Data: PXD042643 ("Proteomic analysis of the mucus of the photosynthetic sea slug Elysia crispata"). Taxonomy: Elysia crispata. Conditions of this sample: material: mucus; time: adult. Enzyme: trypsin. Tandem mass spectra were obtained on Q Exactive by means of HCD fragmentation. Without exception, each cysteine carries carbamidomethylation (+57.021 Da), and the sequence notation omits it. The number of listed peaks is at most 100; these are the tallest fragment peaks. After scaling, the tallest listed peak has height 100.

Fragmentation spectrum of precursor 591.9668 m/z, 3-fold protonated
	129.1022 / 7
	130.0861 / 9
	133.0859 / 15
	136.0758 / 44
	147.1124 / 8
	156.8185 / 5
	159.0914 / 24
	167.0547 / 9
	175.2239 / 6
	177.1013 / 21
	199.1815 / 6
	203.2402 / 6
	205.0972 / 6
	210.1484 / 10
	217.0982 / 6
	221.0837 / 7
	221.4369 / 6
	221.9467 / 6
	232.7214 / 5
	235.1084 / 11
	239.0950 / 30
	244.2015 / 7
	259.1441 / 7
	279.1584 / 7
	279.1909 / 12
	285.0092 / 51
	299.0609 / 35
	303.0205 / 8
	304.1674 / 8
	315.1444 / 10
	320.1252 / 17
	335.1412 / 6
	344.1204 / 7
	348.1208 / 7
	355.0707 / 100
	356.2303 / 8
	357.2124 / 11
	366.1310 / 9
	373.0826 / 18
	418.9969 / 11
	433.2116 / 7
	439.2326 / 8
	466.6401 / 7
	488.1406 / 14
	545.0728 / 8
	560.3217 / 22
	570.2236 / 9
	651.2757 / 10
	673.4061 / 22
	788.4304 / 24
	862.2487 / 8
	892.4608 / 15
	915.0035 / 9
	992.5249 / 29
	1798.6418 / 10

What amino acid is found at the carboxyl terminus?
Lysine [K].

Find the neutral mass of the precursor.
Mass (neutral) 1772.879 Da, computed as (m/z − 1.00728) × 3.

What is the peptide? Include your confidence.
YSDFGVIGFDLWQVK
Estimated probability: 99%

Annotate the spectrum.
mz,ion
147.1124,y(1)
560.3217,y(4)
673.4061,y(5)
788.4304,y(6)
992.5249,y(8)
366.1310,b(3)
570.2236,b(5)
129.1022,y(1)-H2O
130.0861,y(1)-NH3
356.2303,y(3)-H2O
357.2124,y(3)-NH3
348.1208,b(3)-H2O
651.2757,b(6)-H2O
304.1674,int(FGV)
320.1252,int(DFG)
433.2116,int(IGFD)
136.0758,imm(Y)
159.0914,imm(W)

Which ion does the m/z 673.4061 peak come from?
What appears at m/z 673.4061 is y(5), namely the last 5 residues (LWQVK), charge 1+.

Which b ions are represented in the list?
b3 and b5.